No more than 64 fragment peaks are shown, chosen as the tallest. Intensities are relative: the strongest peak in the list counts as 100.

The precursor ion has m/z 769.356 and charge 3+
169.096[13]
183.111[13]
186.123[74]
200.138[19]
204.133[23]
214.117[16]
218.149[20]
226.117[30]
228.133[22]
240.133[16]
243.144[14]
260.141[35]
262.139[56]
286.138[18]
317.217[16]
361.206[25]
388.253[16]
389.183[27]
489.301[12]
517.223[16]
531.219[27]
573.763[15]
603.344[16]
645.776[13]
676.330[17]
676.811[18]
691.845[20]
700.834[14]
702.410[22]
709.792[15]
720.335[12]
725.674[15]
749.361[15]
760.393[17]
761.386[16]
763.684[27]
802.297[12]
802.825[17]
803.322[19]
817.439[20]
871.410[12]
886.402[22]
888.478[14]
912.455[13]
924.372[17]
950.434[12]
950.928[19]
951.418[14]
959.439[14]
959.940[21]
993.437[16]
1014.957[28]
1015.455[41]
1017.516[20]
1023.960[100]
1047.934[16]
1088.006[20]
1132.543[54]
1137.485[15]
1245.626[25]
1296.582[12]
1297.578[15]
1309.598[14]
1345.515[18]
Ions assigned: 262.14 -> y2, 361.21 -> y3, 489.30 -> y4, 603.34 -> y5, 702.41 -> y6, 817.44 -> y7, 888.48 -> y8, 1017.52 -> y9, 1132.54 -> y10, 1245.63 -> y11, 691.85 -> y12^2, 749.36 -> y13^2, 959.44 -> y16^2, 1023.96 -> y17^2, 1088.01 -> y18^2, 725.67 -> y18^3, 260.14 -> b2, 389.18 -> b3, 924.37 -> b7, 531.22 -> b8^2, 709.79 -> b11^2, 802.83 -> b13^2, 886.40 -> y15-17^2, 950.43 -> y16-18^2, 950.93 -> y16-17^2, 1014.96 -> y17-18^2, 1015.46 -> y17-17^2, 763.68 -> prec-17^3, 186.12 -> internal-VN-28, 214.12 -> internal-VN, 243.14 -> internal-NK, 286.14 -> internal-ADV, 803.32 -> b13^2 13C, 959.94 -> y16^2 13C
Candidate sequences:
1) MKEEQYDHLDEADVNKVDK (almost certain, 99%)
Theoretical neutral mass: 2305.0532 Da; Bonds covered: 15 of 18; Observed mass: 2305.046 Da; Order not shown by the fragments: E4-Y6, D18-K19

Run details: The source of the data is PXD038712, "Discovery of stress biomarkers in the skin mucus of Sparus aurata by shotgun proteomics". This sample is of Sparus aurata origin. The sample: material: skin mucus; treatment: hypoxia. Peptides were produced with trypsin as the protease. Instrument of acquisition: Q Exactive.